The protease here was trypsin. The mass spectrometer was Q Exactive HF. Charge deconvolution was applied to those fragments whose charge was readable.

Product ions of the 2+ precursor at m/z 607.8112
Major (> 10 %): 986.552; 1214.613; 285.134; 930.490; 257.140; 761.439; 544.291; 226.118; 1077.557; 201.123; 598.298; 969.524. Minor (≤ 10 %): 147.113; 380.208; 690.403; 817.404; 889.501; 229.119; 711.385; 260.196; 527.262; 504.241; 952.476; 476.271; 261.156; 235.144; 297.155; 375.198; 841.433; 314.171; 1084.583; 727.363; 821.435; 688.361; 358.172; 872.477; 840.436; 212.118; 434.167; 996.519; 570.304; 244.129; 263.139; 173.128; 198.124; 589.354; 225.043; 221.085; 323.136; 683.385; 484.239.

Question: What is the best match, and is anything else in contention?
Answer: HFLEAIENNK 99%

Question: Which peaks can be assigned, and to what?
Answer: 147.113 y(1), 244.129 y(2)-NH3, 257.140 a(2), 261.156 y(2), 285.134 b(2), 314.171 int(LEA), 358.172 y(3)-NH3, 375.198 y(3), 380.208 b(3)-H2O, 504.241 y(4), 527.262 b(4), 570.304 a(5), 598.298 b(5), 683.385 a(6), 688.361 y(6), 711.385 b(6), 817.404 y(7), 930.490 y(8), 1077.557 y(9), 1214.613 precursor

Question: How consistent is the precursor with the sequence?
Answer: Calculated m/z: 607.8118; error: -1.1 ppm.

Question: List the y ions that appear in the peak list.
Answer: y1, y2, y3, y4, y6, y7, y8 and y9.

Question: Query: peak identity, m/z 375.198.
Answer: That peak, m/z 375.198, is y(3): the last 3 residues (NNK), charge 1+.